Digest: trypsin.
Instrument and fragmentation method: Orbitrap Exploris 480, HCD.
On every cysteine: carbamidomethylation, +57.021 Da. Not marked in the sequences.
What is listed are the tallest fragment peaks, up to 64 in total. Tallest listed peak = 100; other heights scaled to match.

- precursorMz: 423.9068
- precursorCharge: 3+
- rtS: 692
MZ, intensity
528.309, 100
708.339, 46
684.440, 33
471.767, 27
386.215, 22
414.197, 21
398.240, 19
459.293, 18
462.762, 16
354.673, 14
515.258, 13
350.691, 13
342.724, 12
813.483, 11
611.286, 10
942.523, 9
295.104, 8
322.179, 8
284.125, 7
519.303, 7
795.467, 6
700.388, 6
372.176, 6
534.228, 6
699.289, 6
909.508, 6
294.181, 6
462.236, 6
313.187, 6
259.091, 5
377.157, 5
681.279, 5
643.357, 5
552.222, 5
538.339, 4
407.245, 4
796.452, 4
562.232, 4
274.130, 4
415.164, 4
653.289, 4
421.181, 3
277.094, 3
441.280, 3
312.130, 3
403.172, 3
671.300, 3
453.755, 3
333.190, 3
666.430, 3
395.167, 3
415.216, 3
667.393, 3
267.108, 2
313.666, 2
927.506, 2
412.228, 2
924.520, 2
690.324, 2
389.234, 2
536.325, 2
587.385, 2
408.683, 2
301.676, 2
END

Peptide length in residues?
The peptide is 11 residues long.

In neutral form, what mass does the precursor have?
(m/z − 1.00728) × 3 = 1268.699 Da.

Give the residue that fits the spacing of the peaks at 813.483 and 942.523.
The two peaks differ by 129.040; this matches glutamate (E), residue mass 129.043.

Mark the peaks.
y4: 459.293
y5: 587.385
y6: 684.440
y6^2: 342.724
y7: 813.483
y7^2: 407.245
y8: 942.523
y8^2: 471.767
y9^2: 528.309
y4-H2O: 441.280
y6-H2O: 666.430
y7-H2O: 795.467
y7-NH3: 796.452
y7-H2O^2: 398.240
y8-H2O: 924.520
y8-H2O^2: 462.762
y9-H2O^2: 519.303
int(EE): 259.091
int(KPS): 313.187
int(IEE): 372.176
int(PKPSK): 538.339

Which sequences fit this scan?
DVIEEPKPSKK [0.99]

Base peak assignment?
The signal at m/z 528.309 corresponds to y9^2, namely the last 9 residues (IEEPKPSKK), charge 2+.